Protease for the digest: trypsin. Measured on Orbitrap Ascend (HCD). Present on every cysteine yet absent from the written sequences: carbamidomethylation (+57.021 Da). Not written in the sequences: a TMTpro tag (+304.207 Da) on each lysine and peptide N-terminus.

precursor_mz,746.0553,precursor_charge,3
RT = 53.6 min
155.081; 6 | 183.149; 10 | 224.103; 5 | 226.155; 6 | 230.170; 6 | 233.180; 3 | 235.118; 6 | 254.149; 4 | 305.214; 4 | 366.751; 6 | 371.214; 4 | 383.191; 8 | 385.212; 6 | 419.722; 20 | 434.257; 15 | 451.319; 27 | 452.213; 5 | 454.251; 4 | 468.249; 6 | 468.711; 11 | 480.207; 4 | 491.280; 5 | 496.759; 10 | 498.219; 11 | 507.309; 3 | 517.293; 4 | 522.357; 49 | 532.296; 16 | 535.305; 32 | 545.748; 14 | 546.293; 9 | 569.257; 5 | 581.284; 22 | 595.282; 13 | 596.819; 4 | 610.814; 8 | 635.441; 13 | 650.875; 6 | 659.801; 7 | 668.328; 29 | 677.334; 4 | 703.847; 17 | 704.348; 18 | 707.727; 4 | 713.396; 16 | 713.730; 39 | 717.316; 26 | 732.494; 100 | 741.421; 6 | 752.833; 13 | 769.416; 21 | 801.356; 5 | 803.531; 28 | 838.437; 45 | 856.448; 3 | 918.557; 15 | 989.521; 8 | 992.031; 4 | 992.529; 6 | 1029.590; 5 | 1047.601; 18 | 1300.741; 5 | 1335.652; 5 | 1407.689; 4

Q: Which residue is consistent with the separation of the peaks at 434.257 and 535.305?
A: Observed difference: 101.048. Matching residue: threonine (T). Residue mass: 101.048.

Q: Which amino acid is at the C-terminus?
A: Lysine, written K.

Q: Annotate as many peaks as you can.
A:
- y(1), 451.319
- y(2), 522.357
- y(3), 635.441
- y(4), 732.494
- y(4)²⁺, 366.751
- y(5), 803.531
- y(6), 918.557
- y(7), 1047.601
- y(10), 1300.741
- y(10)²⁺, 650.875
- b(1), 434.257
- b(2), 535.305
- b(4), 769.416
- b(4)²⁺, 385.212
- b(5)²⁺, 468.711
- b(7)²⁺, 545.748
- b(8)²⁺, 595.282
- b(9)²⁺, 659.801
- b(10)²⁺, 717.316
- b(11)²⁺, 752.833
- b(12)²⁺, 801.356
- y(7)-H2O, 1029.590
- b(2)-H2O, 517.293
- b(5)-H3PO4, 838.437
- b(5)-H3PO4²⁺, 419.722
- b(6)-H3PO4²⁺, 468.249
- b(7)-H3PO4²⁺, 496.759
- b(8)-H3PO4²⁺, 546.293
- b(9)-H3PO4²⁺, 610.814
- b(10)-H3PO4, 1335.652
- b(10)-H3PO4²⁺, 668.328
- b(11)-H3PO4²⁺, 703.847
- a(2), 507.309
- a(4), 741.421
- precursor-H3PO4³⁺, 713.396
- int. PG, 155.081
- int. PH, 235.118
- int. PGV, 254.149
- int. PGVE, 383.191
- int. PGVED, 498.219
- int. PGVEDA, 569.257
- tag ion, 305.214
- b(11)-H3PO4²⁺+i, 704.348

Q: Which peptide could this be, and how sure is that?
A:
* ETPHS(+79.97)PGVEDAPIAK 99%

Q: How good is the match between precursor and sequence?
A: Theoretical m/z 746.0551; mass error +0.3 ppm.

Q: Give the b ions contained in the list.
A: b1, b2, b4, b5, b7, b8, b9, b10, b11 and b12.